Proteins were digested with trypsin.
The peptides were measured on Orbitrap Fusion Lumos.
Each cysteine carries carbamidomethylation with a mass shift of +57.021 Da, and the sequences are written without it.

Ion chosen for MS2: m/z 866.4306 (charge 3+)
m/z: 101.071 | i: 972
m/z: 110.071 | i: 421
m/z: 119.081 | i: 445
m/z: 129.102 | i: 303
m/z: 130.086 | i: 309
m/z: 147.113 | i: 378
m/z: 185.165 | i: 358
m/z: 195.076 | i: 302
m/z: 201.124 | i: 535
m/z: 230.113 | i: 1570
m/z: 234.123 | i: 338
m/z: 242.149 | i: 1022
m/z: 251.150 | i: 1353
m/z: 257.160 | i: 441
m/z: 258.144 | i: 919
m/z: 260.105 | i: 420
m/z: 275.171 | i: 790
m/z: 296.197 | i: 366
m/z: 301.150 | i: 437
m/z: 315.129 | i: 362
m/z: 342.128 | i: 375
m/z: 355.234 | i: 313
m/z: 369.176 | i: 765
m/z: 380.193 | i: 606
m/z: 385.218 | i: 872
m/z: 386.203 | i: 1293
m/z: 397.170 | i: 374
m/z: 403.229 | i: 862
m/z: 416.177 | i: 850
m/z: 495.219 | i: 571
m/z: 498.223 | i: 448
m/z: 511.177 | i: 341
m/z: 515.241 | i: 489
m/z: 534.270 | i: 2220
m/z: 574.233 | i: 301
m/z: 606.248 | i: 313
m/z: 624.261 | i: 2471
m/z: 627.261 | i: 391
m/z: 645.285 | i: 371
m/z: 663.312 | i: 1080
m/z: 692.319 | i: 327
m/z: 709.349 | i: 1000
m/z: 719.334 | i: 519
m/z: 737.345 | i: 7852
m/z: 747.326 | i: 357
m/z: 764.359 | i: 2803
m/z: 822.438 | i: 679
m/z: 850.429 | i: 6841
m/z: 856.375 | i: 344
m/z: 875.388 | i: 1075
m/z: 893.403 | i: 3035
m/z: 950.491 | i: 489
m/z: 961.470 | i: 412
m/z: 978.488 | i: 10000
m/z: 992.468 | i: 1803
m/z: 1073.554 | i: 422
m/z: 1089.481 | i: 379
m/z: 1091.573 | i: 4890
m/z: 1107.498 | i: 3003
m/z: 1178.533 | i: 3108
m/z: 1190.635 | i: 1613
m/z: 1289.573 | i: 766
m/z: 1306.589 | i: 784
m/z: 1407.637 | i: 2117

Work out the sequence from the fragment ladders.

The precursor m/z of 866.4306 at charge 3+ translates to a neutral mass of 2596.270 Da.

The y-ion series, read from the C-terminus, with a start of 19.018 (water plus a proton):
y1 147.113: +128.095 = K
y2 275.171: +128.058 = Q
y3 403.229: +128.058 = Q
y4 534.270: +131.041 = M
y5 663.312: +129.042 = E
y6 764.359: +101.047 = T
y7 893.403: +129.044 = E
y8 992.468: +99.065 = V
y9 1107.498: +115.030 = D
y10 1178.533: +71.035 = A
y11 1306.589: +128.056 = Q
y12 1407.637: +101.048 = T
End of the y ladder to MH+: 1189.64 = a gap (residues unknown)

b-ion series, N-terminus onward, starting at 1.007 (a proton):
b2 251.150: +250.143 = tentatively H + L/I, order unknown
b3 380.193: +129.043 = E
b4 495.219: +115.026 = D
b5 624.261: +129.042 = E
b6 737.345: +113.084 = L/I
b7 850.429: +113.084 = L/I
b8 978.488: +128.059 = Q
b9 1091.573: +113.085 = L/I
b10 1190.635: +99.062 = V

Putting the steps together: (250.143 Da)EDELLQLVTQADVETEMQQK. This is not a full sequence. Mass does not tell L from I, so L stands for either.

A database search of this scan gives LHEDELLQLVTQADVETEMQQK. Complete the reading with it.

250.143 = LH (calculated 250.143)
Calculated mass 2596.269 Da; observed 2596.270 Da.

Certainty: 0.99
Ions assigned:
101.071 immonium Q
110.071 immonium H
129.102 y1-H2O+
130.086 y1-NH3+
147.113 y1+
201.124 internal VT
230.113 internal TQ
242.149 internal LQ
251.150 b2+
257.160 y2-H2O+
258.144 y2-NH3+
260.105 internal MQ
275.171 y2+
301.150 internal TQA
315.129 internal QAD
355.234 internal LLQ
369.176 b6++
380.193 b3+
385.218 y3-H2O+
386.203 y3-NH3+
403.229 y3+
416.177 internal TQAD
495.219 b4+
511.177 internal HEDE
534.270 y4+
606.248 b5-H2O+
624.261 b5+
645.285 y11-NH3++
663.312 y5+
709.349 a6+
719.334 b6-H2O+
737.345 b6+
747.326 y6-NH3+
764.359 y6+
822.438 a7+
850.429 b7+
875.388 y7-H2O+
893.403 y7+
950.491 a8+
961.470 b8-NH3+
978.488 b8+
992.468 y8+
1073.554 b9-H2O+
1089.481 y9-H2O+
1091.573 b9+
1107.498 y9+
1178.533 y10+
1190.635 b10+
1289.573 y11-NH3+
1306.589 y11+
1407.637 y12+